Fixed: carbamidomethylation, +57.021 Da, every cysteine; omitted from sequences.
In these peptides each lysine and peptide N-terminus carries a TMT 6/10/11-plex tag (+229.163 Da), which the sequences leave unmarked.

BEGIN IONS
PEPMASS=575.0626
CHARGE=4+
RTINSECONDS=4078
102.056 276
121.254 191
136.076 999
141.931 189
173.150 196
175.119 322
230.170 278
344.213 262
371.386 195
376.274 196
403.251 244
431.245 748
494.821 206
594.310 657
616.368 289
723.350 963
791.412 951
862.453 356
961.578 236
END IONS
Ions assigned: 175.119 is y1, 494.821 is y6^2, 616.368 is y8^2, 344.213 is b1, 431.245 is b2, 594.310 is b3, 723.350 is b4, 403.251 is a2, 102.056 is imm. E, 136.076 is imm. Y, 230.170 is intact tag
Proposed peptide: NSYEETLDQLETLKR (confidence 0.99)
Formula: C94[13C]8H167N23[15N]2O34
Error: -4.5 ppm
Matched intensity: 68%
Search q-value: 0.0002
Neutral mass: 2296.221 Da

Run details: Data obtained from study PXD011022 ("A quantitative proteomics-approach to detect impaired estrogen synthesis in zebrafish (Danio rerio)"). Sampled organism(s): Danio rerio. Sample conditions: material: testis; time: 21 days exposure. Protein cleavage by trypsin. Recorded on Q Exactive.